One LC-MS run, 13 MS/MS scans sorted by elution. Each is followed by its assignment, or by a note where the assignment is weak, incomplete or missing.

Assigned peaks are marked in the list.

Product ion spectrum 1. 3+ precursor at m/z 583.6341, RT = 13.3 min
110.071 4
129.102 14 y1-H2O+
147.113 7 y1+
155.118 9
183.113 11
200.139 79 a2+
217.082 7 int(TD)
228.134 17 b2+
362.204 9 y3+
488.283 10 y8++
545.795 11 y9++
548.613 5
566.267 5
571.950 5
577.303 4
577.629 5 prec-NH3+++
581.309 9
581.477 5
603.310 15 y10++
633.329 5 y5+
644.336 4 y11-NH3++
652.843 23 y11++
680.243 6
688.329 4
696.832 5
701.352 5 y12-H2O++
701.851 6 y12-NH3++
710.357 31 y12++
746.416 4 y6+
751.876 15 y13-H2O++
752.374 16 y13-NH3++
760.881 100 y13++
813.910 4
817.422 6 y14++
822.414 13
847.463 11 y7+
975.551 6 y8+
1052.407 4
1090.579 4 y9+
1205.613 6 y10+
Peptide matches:
1. NLTDVDDKTIRDSQK isolated at M+1, probability 99%
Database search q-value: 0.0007 | Taxon: Akkermansia muciniphila

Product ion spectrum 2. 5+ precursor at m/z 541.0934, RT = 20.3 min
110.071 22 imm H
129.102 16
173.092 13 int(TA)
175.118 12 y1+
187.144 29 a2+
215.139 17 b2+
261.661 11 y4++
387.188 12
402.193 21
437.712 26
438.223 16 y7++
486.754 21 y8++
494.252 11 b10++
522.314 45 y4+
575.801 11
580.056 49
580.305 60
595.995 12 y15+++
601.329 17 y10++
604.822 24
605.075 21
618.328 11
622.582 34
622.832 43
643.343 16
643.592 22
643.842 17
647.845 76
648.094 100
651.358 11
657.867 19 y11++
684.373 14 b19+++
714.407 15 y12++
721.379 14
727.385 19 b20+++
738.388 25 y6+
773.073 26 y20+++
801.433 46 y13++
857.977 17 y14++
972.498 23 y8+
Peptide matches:
1. ITAVHEAGHAIC(+71.04)LLKTPHSEPLHR, probability 90%
Error: +0.9 ppm | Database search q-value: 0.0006 | Taxon: Akkermansia muciniphila

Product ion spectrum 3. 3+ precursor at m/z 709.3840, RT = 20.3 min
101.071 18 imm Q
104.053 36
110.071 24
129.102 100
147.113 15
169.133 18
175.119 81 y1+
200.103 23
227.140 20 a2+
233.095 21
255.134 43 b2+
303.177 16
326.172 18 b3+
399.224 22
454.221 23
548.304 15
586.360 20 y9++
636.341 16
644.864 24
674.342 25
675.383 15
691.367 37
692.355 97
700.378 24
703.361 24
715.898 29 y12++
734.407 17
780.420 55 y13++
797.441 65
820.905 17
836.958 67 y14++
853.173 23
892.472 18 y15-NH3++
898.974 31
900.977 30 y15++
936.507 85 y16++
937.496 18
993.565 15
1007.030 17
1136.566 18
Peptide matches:
1. (+26.02)-IDAQLESGDRKPIKTWSR, probability 25%

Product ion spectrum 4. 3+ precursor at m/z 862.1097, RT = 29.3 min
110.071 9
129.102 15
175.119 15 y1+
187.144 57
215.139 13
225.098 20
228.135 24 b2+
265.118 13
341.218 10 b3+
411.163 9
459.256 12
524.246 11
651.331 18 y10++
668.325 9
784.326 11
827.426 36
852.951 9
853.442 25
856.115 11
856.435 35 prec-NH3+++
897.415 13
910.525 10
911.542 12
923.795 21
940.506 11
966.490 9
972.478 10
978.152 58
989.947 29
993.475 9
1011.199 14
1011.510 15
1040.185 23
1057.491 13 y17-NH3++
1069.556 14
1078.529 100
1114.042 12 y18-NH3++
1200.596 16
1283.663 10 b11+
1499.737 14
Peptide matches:
1. LNILEAESRQEWPNAIQSC(+71.04)RR, probability 35%

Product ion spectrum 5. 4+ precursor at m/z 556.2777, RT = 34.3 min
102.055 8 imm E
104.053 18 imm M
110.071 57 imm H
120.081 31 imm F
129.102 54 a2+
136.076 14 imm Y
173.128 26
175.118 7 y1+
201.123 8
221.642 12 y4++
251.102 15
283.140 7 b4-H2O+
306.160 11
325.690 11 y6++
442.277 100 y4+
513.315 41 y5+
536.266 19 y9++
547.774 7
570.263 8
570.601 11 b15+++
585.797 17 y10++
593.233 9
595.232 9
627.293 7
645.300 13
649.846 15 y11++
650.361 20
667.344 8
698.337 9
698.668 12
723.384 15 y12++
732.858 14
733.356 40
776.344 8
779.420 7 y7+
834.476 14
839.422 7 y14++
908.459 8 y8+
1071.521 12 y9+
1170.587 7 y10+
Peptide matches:
1. GVSGFN(-17.03)TMFKVYEEHAPLGR, probability 35%

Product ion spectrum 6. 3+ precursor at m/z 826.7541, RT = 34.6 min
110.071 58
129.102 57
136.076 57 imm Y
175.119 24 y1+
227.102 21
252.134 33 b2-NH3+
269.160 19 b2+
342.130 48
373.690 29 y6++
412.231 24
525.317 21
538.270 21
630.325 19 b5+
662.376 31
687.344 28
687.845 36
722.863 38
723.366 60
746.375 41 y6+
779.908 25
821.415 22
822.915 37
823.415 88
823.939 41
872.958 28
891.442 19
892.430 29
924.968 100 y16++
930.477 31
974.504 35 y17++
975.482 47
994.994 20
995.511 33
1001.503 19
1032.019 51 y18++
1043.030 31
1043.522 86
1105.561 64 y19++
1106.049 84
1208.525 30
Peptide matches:
1. (+26.02)-NKFDVPATVLTIEYDPNRTCR, probability 35%

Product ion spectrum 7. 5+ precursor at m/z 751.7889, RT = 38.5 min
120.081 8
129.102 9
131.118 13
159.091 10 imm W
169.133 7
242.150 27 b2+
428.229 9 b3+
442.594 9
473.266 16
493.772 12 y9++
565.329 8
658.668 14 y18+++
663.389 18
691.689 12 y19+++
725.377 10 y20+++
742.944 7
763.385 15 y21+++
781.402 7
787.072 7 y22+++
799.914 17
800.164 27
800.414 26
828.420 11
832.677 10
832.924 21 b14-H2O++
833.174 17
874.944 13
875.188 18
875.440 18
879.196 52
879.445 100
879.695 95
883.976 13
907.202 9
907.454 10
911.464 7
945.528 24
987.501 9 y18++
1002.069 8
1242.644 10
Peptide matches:
1. IQWMPRPIISC(+71.04)ANTVAENMGIRTDSPLASEARR, probability 30%

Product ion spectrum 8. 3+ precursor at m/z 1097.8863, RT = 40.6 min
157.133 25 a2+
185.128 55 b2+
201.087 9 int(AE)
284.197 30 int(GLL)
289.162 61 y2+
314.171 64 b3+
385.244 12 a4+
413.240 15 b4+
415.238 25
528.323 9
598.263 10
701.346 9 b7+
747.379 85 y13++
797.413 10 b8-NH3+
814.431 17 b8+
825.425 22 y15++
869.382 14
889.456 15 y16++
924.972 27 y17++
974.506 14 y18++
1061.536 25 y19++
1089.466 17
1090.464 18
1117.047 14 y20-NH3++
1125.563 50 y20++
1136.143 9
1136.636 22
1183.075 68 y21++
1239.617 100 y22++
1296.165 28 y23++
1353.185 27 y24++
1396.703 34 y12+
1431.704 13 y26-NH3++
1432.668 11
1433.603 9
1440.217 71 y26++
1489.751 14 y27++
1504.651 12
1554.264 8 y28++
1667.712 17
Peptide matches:
1. LAEVSSNIIDQC(+71.04)VAQGVPFGREYGGLLDNR, probability 90%
Error: +0.5 ppm | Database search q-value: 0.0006 | Taxon: Akkermansia muciniphila

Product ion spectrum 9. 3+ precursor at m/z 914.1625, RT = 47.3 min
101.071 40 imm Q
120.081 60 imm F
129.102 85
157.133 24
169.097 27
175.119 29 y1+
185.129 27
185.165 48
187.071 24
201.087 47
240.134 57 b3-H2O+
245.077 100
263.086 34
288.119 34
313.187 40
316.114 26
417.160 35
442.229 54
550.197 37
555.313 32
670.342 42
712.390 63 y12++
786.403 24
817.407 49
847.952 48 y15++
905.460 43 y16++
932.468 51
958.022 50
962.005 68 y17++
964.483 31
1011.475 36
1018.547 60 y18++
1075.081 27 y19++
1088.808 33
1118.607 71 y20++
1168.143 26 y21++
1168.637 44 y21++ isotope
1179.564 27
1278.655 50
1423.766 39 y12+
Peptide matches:
1. GSIFVSLIIDGVDPDGKVFQSYVKR isolated at M+1, probability 90%
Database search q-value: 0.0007 | Taxon: Akkermansia muciniphila

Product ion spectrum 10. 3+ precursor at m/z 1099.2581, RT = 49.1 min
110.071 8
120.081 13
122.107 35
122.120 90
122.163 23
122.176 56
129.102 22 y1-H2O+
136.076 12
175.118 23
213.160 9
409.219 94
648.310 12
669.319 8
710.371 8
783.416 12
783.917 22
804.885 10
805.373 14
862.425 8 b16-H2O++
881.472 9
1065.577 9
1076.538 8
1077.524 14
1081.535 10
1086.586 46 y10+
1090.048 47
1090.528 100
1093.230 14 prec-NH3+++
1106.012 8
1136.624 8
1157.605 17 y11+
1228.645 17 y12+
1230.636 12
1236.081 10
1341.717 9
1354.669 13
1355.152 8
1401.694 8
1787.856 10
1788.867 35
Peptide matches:
1. LTMELELTAAPEGKEQVLLAAPEGELLAVMK isolated at M+1, probability 55%

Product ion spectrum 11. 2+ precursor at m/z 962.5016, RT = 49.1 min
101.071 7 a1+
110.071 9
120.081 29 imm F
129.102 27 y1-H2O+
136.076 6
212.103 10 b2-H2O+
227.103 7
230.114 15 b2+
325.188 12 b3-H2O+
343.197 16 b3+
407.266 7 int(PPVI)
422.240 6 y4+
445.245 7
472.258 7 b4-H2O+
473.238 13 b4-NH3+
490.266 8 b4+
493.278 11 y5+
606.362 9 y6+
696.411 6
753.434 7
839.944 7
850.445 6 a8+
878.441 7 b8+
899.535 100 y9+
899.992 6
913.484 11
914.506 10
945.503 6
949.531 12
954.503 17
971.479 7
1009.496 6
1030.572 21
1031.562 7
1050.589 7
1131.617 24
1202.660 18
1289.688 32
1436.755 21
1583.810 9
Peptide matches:
1. QTLFFSAT(-18.01)M(+15.99)PPVIAGFAK, probability 25%
2. QTLFFS(-18.01)ATM(+15.99)PPVIAGFAK, probability 15%
Positional isomers that this scan does not fully resolve.

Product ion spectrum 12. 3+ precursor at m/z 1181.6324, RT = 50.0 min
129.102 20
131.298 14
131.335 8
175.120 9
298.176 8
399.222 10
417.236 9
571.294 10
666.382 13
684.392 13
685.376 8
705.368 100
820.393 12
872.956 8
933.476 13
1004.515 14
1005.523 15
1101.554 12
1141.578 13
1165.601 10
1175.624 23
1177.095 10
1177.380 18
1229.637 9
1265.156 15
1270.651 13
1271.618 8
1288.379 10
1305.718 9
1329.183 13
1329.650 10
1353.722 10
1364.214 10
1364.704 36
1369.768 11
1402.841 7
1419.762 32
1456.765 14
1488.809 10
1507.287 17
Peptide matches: no confident match

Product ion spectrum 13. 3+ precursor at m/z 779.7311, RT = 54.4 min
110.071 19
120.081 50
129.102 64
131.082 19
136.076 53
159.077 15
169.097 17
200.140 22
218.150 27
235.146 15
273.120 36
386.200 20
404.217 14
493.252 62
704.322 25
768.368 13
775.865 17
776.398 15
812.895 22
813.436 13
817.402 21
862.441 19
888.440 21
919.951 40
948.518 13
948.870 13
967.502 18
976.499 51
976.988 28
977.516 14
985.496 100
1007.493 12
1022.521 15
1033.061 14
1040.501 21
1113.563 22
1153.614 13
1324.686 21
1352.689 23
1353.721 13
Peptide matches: unidentified

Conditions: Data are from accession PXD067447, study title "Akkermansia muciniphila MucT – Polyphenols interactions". The sample comes from Akkermansia muciniphila ATCC BAA-835. Sample details: strain: MucT (ATCC BAA-835); material: cells; medium: basal medium; treatment: vehicle control; time: 21 h. Enzyme used for proteolysis: trypsin. Fragment spectra were generated by HCD and measured on Orbitrap Exploris 480.